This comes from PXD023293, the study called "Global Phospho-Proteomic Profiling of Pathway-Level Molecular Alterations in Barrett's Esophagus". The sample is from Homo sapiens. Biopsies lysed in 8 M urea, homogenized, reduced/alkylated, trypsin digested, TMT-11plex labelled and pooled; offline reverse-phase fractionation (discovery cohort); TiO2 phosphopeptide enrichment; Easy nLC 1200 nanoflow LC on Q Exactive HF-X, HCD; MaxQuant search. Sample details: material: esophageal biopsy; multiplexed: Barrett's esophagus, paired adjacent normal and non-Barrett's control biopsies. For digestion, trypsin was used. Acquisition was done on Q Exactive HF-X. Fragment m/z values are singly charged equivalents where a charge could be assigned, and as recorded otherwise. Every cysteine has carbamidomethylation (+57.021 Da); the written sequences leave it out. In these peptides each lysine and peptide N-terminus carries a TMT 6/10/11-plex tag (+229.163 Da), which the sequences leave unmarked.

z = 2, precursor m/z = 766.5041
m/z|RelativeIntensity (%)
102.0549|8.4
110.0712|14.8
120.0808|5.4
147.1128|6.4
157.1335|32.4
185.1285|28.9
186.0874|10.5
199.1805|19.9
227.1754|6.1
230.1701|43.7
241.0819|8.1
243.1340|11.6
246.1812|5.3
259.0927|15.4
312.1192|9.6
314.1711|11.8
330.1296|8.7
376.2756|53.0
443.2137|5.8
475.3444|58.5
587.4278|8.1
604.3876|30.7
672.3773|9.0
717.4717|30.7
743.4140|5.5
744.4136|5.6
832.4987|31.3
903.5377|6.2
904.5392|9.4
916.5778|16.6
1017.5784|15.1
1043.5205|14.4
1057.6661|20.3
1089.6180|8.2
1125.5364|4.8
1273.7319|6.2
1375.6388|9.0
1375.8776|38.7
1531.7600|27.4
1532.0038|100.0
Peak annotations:
376.2756 y1+ +K
475.3444 y2+ +V
604.3876 y3+ +E
717.4717 y4+ +L
832.4987 y5+ +D
1057.6661 b5+
1532.0038 parent+
102.0549 imm E
230.1701 intact tag
Best hit: LKDLEVK (60%) or IKEVEVK (20%) or KIELDVK (5%) or another sequence or form (15%)
The evidence is split between these peptides.
Precursor neutral mass: 1530.994 Da